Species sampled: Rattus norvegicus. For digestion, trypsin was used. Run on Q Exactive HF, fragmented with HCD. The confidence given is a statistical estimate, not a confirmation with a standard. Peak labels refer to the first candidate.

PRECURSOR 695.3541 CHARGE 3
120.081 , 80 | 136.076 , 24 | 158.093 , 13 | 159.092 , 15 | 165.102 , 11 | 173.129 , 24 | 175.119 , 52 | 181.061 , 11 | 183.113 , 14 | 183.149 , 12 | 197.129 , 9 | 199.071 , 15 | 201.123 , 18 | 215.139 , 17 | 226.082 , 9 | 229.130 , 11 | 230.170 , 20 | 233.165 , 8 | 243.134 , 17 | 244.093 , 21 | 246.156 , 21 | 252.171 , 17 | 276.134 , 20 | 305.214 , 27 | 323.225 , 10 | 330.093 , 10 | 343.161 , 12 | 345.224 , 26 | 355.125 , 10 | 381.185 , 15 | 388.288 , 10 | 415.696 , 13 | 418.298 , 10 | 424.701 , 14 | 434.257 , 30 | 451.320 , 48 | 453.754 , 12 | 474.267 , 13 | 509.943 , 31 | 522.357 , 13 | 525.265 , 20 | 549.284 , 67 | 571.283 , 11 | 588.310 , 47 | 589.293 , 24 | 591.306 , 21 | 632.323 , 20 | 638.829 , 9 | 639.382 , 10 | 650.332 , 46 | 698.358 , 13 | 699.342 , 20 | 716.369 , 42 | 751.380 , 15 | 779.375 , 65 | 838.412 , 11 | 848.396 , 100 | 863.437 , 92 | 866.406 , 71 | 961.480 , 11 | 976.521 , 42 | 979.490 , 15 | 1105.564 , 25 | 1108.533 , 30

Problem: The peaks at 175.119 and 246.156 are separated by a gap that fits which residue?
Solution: The spacing of 71.037 matches alanine (A), whose residue mass is 71.037.

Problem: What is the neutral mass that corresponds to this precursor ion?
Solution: By the relation M = (m/z − 1.00728) × 3, M is 2083.040 Da.

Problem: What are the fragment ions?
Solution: 848.396 -> b5-18; 863.437 -> y7; 120.081 -> immonium F; 866.406 -> b5; 549.284 -> b2; 779.375 -> b4; 175.119 -> y1; 588.310 -> y5; 650.332 -> b3; 976.521 -> y8; 716.369 -> y6; 434.257 -> b1; 1108.533 -> b7; 305.214 -> intact tag; 345.224 -> y3; 1105.564 -> y9; 173.129 -> int(SL-28); 246.156 -> y2; 244.093 -> int(NE); 632.323 -> b3-18; 699.342 -> y6-17; 276.134 -> int(FQ); 201.123 -> int(SL); 215.139 -> int(LE-28); 243.134 -> int(LE); 979.490 -> b6; 751.380 -> a4; 183.113 -> int(SL-18); 474.267 -> y4; 698.358 -> y6-18; 158.093 -> y1-17; 343.161 -> int(NEV); 961.480 -> b6-18; 229.130 -> y2-17; 838.412 -> a5; 571.283 -> y5-17; 226.082 -> int(NE-18)

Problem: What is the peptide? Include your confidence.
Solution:
1. (tmtpro)-EDTESLEIFQNEVAR (prob. 99%)

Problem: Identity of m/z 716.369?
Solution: Ion: y6. m/z: 716.369. Corresponds to the last 6 residues (QNEVAR), charge 1+.

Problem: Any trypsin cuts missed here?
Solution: None.